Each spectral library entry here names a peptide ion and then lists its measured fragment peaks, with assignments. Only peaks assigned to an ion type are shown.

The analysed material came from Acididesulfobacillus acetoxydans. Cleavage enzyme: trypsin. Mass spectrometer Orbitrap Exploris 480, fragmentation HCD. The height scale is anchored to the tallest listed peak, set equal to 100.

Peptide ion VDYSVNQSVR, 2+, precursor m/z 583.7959
136.076[93] = immonium Y
175.120[21] = y1
187.109[28] = a2
215.104[39] = b2
223.109[8] = internal YS-28
251.104[20] = internal YS
274.188[8] = y2
361.222[15] = y3
378.168[7] = b3
447.189[14] = b4-18
489.279[12] = y4
586.295[7] = y5-17
603.324[78] = y5
702.393[62] = y6
772.401[7] = y7-17
789.425[100] = y7
952.490[69] = y8
1050.494[6] = y9-17
1067.520[58] = y9
P(correct): 99%

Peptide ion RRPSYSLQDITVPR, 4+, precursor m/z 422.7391
101.072[9] = immonium Q
136.077[6] = immonium Y
173.129[17] = internal SL-28
175.120[9] = y1
201.125[12] = internal SL
255.147[8] = y2-17
272.173[20] = y2
371.244[8] = y3
374.205[11] = b6^2
430.743[25] = b7^2
472.290[64] = y4
494.774[17] = b8^2
543.771[12] = b9-17^2
552.286[100] = b9^2
585.372[5] = y5
650.351[5] = b11-18^2
700.402[7] = y6
P(correct): 99%

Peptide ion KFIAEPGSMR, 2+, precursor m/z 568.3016
101.108[8] = a1
120.082[6] = immonium F
175.120[11] = y1
259.146[7] = b2-17
276.174[14] = b2
371.246[10] = b3-18
389.255[11] = b3
460.295[5] = b4
530.240[9] = y5-17
547.268[80] = y5
559.303[8] = precursor-18^2
559.796[19] = precursor-17^2
589.339[10] = b5
676.312[20] = y6
747.349[75] = y7
860.434[100] = y8
1007.504[73] = y9
P(correct): 99%

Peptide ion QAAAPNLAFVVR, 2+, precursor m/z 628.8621
101.072[9] = a1
120.082[15] = immonium F
172.109[11] = a2
175.119[16] = y1
182.093[12] = b2-18
200.104[17] = b2
212.104[8] = internal PN
253.131[10] = b3-18
254.115[16] = b3-17
271.142[18] = b3
324.169[13] = b4-18
458.274[13] = y8^2
520.326[9] = y4
591.367[11] = y5
619.858[45] = precursor-18^2
704.445[7] = y6
818.489[9] = y7
915.547[100] = y8
986.586[20] = y9
1057.623[30] = y10
1128.653[6] = y11
P(correct): 99%